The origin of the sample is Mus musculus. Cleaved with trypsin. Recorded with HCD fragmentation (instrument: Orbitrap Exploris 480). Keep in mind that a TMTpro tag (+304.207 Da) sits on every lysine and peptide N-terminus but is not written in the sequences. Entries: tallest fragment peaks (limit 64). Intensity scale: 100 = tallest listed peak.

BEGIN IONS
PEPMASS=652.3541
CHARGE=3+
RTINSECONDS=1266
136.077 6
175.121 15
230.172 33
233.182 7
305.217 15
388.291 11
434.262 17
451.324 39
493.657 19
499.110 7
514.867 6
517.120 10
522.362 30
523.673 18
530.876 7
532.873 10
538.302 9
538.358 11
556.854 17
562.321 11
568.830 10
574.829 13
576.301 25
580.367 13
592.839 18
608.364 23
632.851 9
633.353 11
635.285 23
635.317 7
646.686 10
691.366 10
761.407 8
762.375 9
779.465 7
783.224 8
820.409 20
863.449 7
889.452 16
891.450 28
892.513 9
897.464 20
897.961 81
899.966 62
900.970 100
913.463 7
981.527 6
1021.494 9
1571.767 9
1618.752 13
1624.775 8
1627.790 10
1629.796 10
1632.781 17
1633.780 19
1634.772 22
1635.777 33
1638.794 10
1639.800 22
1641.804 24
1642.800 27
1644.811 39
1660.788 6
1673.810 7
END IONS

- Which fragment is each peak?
  intact tag = 305.217 | b1+ = 434.262 | y1+ = 451.324 | b2+ = 562.321 | y2+ = 580.367 | y8++ = 632.851 | y8++ isotope = 633.353 | precursor-NH3+++ = 646.686 | b3+ = 691.366 | y10++ = 761.407 | y4+ = 779.465 | b4+ = 820.409 | a5+ = 863.449 | b5+ = 891.450

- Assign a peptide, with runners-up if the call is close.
  1. EQEEAERQAEK - 99%

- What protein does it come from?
  Capping protein-inhibiting regulator of actin dynamics (Cracd, Q5PR69), residues 338 to 348.